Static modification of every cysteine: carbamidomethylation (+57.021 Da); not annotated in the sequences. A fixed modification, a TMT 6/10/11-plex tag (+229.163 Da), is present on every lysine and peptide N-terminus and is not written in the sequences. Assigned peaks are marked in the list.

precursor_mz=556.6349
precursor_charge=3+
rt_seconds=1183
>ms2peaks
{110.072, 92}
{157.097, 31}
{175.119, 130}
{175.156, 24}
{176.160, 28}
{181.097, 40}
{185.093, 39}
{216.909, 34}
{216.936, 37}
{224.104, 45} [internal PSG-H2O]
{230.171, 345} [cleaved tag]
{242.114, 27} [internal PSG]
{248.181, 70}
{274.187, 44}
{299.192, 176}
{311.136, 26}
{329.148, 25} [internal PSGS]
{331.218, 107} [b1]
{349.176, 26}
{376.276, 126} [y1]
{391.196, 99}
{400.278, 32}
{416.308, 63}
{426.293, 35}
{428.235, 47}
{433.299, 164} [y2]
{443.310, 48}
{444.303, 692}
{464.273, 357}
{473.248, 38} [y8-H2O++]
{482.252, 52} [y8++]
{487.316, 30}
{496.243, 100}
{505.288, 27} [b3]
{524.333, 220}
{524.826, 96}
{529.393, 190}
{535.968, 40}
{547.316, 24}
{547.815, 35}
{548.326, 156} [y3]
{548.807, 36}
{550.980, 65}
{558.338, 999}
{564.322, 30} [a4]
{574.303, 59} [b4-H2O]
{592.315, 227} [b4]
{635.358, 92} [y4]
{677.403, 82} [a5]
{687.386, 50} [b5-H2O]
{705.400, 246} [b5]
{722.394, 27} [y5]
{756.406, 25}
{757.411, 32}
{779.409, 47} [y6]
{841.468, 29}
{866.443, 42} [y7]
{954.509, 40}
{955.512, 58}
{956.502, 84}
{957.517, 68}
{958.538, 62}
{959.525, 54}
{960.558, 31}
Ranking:
* TSSSLPSGSSN[+0.9840]GK (confidence 0.99)
Modified residues: deamidation on N11
Calculated monoisotopic mass: 1666.8779 Da
Intensity explained: 31%
Bond coverage: 11 of 12
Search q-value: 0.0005
From protein: Integrator complex subunit 12 (Ints12, Q68FR3)
Protein positions: 73-85
Stretches of unproven order: none

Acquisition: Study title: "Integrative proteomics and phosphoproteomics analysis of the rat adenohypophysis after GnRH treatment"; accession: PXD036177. Source organism: Rattus norvegicus. Sample conditions: material: adenohypophysis; multiplexed conditions: negative control and GnRH (gonadorelin) treated. The digest was prepared with trypsin. Instrument = Q Exactive HF; fragmentation = HCD.